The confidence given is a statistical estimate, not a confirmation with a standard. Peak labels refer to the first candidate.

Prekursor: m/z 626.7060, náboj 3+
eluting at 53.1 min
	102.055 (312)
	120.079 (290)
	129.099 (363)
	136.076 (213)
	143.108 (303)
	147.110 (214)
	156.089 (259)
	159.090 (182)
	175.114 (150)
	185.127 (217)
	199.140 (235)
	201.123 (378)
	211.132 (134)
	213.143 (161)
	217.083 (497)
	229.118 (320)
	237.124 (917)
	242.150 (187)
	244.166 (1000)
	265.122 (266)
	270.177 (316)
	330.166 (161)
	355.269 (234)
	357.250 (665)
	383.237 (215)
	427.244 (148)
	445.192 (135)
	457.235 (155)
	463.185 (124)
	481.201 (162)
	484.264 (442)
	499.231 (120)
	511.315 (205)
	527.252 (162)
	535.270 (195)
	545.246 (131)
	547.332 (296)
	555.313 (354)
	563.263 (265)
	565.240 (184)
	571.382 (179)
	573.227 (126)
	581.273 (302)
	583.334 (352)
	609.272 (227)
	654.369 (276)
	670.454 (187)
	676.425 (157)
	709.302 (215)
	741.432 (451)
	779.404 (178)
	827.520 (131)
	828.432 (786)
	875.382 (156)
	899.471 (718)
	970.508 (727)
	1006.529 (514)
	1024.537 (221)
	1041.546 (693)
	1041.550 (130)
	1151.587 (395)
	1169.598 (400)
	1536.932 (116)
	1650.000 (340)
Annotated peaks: 102.055 a(1), 201.123 a(2), 229.118 b(2), 242.150 int GLA, 357.250 y(3), 484.264 b(9)++, 571.382 y(5), 654.369 b(13)++, 670.454 y(6), 779.404 b(7)-H2O, 1006.529 b(10)-H2O, 1024.537 b(10), 1650.000 y(16)
Interpretation: EVLSRPDLGGLAVTIPLK
P(correct): 90%
Mods: none; Intensity explained: 22%; Backbone bonds with an ion: 6 of 17; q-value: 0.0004

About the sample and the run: Digestion of the proteins employed trypsin.